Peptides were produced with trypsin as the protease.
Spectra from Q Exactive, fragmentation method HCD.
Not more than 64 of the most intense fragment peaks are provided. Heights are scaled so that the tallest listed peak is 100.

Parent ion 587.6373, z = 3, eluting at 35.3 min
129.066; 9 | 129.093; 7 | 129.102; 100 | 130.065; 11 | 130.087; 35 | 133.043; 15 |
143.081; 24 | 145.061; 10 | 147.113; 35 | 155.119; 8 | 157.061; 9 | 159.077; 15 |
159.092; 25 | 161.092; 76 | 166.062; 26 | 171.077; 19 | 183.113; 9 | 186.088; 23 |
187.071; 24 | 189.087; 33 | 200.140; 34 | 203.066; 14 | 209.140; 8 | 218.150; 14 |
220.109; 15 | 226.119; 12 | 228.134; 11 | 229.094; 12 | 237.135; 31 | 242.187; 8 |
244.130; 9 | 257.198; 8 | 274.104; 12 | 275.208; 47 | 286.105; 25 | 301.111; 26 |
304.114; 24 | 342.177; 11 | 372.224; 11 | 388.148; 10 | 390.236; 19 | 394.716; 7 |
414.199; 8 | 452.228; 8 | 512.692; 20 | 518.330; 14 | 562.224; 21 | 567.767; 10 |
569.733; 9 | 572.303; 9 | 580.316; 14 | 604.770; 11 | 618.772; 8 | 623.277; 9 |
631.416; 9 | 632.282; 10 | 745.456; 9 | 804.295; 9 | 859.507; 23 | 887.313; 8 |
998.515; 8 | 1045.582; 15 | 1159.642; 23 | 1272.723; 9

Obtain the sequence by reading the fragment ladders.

With m/z 587.6373 and charge 3+, the precursor has a neutral mass of 1759.890 Da.

y ladder (C-terminus first), start = water + proton (19.018):
y1 147.113: +128.095 = K
y2 275.208: +128.095 = K
y3 390.236: +115.028 = D
y4 518.330: +128.094 = K
y5 631.416: +113.086 = L/I
y6 745.456: +114.040 = N
y7 859.507: +114.051 = N
y8 1045.582: +186.075 = W
Going from the last y ion to the whole peptide (MH+): 715.32 = unidentified residues

We read the b series from the N-terminus, starting from a proton (1.007):
b2 189.087: +188.080 = a gap that may be G + M, or S + T (this step gives no order)
b3 304.114: +115.027 = D

The complement of y 1045.582 lies 412.21 from b 304.114: unidentified residues

That gives [188.080]D[412.21]WNNLKDKK; these steps do not settle the rest. I and L are not distinguished.

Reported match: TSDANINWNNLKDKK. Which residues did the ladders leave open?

Gap 188.080 -> TS (188.080)
Gap 412.21 -> ANIN (412.207)
The peptide's calculated mass is 1759.885 Da.

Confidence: 99%
Interpreted peaks:
129.102: y1-H2O+
161.092: a2+
275.208: y2+
130.087: y1-NH3+
147.113: y1+
200.140: internal NI-CO
189.087: b2+
159.092: immonium W
286.105: b3-H2O+
304.114: b3+
187.071: internal DA
186.088: internal AN
859.507: y7+
390.236: y3+
171.077: b2-H2O+
1045.582: y8+
159.077: internal DA-CO
518.330: y4+
580.316: y9++
203.066: internal SD
229.094: internal NN
274.104: internal SDA
228.134: internal NI
372.224: y3-H2O+
342.177: internal NIN
388.148: internal SDAN
745.456: y6+
244.130: internal KD
631.416: y5+
257.198: y2-H2O+
242.187: internal LK
414.199: internal DANI